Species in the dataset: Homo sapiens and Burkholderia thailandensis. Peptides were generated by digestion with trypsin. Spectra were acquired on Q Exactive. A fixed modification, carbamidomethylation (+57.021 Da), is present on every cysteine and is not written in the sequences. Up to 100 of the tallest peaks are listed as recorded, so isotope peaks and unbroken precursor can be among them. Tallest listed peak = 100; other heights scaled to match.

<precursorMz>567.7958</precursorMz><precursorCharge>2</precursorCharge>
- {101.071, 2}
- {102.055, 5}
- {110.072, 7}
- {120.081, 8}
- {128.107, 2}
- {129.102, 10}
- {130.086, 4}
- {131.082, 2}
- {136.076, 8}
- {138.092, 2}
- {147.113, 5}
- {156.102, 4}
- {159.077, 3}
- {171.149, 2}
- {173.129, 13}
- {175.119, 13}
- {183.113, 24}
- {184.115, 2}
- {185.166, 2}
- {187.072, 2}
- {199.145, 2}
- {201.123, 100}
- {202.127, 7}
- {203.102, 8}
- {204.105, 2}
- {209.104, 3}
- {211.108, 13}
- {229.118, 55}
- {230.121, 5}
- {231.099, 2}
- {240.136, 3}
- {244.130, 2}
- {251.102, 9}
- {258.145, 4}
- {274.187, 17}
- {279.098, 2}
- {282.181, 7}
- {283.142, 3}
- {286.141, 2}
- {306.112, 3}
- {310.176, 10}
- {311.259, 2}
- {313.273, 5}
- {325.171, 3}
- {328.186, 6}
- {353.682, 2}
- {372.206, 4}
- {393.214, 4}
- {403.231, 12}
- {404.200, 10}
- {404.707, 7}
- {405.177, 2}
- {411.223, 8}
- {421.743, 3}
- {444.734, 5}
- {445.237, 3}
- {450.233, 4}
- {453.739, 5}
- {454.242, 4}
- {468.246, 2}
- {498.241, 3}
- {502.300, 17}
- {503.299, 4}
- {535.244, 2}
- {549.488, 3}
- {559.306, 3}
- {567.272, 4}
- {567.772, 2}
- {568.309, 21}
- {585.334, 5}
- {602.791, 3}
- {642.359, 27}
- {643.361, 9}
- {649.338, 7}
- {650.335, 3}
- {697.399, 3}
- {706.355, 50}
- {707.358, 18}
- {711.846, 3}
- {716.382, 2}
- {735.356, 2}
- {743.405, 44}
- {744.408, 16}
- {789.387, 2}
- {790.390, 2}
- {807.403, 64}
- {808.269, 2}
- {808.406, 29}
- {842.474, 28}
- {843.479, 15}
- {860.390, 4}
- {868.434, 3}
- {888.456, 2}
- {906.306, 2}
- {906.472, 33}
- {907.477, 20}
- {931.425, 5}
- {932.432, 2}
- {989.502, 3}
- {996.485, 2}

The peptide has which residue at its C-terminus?
Arginine, written R.

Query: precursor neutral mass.
The m/z less the proton mass (1.00728), all multiplied by 2, is 1133.577 Da.

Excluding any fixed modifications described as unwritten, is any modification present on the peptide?
Yes, namely oxidation on M6.

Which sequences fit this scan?
1. EVVTGM[Oxidation]VEVR, very high, 99%

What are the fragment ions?
175.119: y1, 274.187: y2, 403.231: y3, 502.300: y4, 649.338: y5, 325.171: y5++, 706.355: y6, 353.682: y6++, 807.403: y7, 906.472: y8, 453.739: y8++, 229.118: b2, 328.186: b3, 585.334: y5-CH4SO, 642.359: y6-CH4SO, 743.405: y7-CH4SO, 789.387: y7-H2O, 842.474: y8-CH4SO, 888.456: y8-H2O, 421.743: y8-CH4SO++, 444.734: y8-H2O++, 211.108: b2-H2O, 310.176: b3-H2O, 411.223: b4-H2O, 468.246: b5-H2O, 102.055: a1, 201.123: a2, 131.082: internal TG-CO, 159.077: internal TG, 171.149: internal VV-CO, 199.145: internal VV, 240.136: internal VTG-H2O, 258.145: internal VTG, 306.112: internal TGM[Oxidation], 405.177: internal VTGM[Oxidation], 202.127: a2 iso1, 230.121: b2 iso1, 445.237: y8-H2O++ iso1, 454.242: y8++ iso1, 503.299: y4 iso1, 643.361: y6-CH4SO iso1, 707.358: y6 iso1, 744.408: y7-CH4SO iso1, 790.390: y7-H2O iso1, 808.406: y7 iso1, 843.479: y8-CH4SO iso1, 907.477: y8 iso1

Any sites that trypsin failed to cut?
Zero missed sites.

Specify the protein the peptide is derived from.
Translation initiation factor IF-2 (infB, Q2SVG8, Burkholderia thailandensis), residues 879 to 888.